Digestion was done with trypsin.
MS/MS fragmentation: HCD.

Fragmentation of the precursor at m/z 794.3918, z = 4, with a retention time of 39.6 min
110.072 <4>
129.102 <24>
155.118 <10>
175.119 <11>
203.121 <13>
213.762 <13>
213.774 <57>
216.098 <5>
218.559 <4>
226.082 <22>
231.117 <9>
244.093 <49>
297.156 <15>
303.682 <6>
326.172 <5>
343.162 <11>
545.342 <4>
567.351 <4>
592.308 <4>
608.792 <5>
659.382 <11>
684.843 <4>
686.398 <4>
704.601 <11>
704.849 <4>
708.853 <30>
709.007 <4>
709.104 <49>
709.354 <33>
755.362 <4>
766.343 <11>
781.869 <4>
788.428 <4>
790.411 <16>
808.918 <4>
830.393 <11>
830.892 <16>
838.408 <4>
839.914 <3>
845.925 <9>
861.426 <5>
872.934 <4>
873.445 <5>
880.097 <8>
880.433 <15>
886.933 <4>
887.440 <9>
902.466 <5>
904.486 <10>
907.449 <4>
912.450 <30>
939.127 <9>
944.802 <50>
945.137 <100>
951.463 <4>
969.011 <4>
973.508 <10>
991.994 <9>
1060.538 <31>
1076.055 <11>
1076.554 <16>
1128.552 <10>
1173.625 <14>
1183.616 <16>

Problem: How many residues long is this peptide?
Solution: The peptide has 29 residues.

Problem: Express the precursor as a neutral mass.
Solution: 3173.538 Da, which is the difference m/z − 1.00728 multiplied by 4.

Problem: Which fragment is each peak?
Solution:
mz,ion
175.12,y1+ +R
545.34,y5+
659.38,y6+ +N
788.43,y7+ +E
902.47,y8+ +N
973.51,y9+ +A
1060.54,y10+ +S
1173.63,y11+ +I
808.92,y15++
872.93,y16++ +Q
991.99,y18++ +TH
1128.55,y20++ +C(cam)I
880.10,y24+++
912.45,y25+++ +P
944.80,y26+++ +P
708.85,y26++++
244.09,b2+ +EN
343.16,b3+ +V
226.08,b2-H2O+
216.10,a2+
326.17,PEV internal
110.07,immonium H
709.10,y26++++ isotope
709.35,y26++++ 2nd isotope
880.43,y24+++ isotope
945.14,y26+++ isotope

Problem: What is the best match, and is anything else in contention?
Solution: ENVPPGPEVC(cam)ITHQEGEKISANENSLAVR
Posterior probability: 99%
Other contenders: none